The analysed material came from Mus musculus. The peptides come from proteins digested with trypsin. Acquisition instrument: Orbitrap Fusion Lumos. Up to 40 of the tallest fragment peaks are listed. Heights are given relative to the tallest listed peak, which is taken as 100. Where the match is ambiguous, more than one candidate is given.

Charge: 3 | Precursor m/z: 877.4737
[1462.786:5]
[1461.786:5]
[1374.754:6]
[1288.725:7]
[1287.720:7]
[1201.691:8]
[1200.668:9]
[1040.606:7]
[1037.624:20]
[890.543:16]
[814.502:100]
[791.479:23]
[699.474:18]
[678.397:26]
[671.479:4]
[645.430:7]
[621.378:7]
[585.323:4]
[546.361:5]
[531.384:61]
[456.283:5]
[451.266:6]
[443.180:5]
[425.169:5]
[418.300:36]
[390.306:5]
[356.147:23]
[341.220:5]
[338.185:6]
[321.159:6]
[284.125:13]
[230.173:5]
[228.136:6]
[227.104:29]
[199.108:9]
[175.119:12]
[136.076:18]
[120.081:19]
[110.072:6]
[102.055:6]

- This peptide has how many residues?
  Its length is 21 residues.

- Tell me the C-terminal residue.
  That is arginine (R).

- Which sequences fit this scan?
  * [+304.2071]-LLPADPEESSSYFVIGAVLYR	99%

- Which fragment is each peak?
    102.055 E immonium
  120.081 F immonium
  136.076 Y immonium
  175.119 y1
  199.108 internal PE-CO
  227.104 internal PE
  228.136 internal GAV
  284.125 internal PAD
  321.159 y2-NH3
  338.185 y2
  341.220 internal VIGA
  356.147 internal PEE
  390.306 a1
  418.300 b1
  425.169 internal SSSY
  443.180 internal PEES
  451.266 y3
  531.384 b2
  621.378 y5
  671.479 a4
  678.397 y6
  699.474 b4
  791.479 y7
  814.502 b5
  890.543 y8
  1037.624 y9
  1040.606 b7
  1200.668 y10
  1287.720 y11
  1288.725 y11 isotope
  1374.754 y12
  1461.786 y13
  1462.786 y13 isotope

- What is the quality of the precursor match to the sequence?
  m/z (calc) = 877.4727; error = +1.1 ppm.

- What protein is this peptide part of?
  Adhesion G protein-coupled receptor B2 (Adgrb2, Q8CGM1), residues 796 to 816.